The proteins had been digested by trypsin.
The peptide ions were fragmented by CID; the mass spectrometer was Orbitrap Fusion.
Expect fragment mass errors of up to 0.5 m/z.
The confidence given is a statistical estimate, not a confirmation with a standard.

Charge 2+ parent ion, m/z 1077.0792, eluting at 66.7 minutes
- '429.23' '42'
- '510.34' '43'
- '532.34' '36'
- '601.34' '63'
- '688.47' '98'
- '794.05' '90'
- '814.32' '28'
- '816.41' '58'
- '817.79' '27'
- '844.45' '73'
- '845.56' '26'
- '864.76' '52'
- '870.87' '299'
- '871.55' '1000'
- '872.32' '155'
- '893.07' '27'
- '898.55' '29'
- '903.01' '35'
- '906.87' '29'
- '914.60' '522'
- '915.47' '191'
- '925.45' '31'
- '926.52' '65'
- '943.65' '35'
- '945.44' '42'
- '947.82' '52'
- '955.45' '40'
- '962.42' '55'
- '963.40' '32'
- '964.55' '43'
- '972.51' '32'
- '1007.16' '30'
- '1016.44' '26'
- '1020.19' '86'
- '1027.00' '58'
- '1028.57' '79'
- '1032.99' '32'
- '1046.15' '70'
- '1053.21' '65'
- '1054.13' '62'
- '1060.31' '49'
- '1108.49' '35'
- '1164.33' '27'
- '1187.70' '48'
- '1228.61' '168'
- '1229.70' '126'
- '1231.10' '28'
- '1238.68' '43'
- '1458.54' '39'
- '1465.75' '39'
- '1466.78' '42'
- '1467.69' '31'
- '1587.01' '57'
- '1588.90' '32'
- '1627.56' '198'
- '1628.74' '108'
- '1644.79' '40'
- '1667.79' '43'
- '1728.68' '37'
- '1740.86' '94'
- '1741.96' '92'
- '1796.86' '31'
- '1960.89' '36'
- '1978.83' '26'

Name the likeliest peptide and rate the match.
* LVISPGPC(cam)TPSEAGVSLEAIR (confidence 99%)

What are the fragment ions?
510.34 (b5); 601.34 (y5); 688.47 (y6); 794.05 (y15^2+); 844.45 (y8); 845.56 (y8 M+1); 870.87 (y17^2+); 898.55 (y9-NH3); 914.60 (y18^2+); 915.47 (y9); 925.45 (b9); 1228.61 (y12); 1229.70 (y12 M+1); 1238.68 (b12); 1465.75 (b15); 1466.78 (b15 M+1); 1740.86 (y17); 1741.96 (y17 M+1); 1960.89 (b20-H2O)

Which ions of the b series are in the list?
b5, b9, b12 and b15.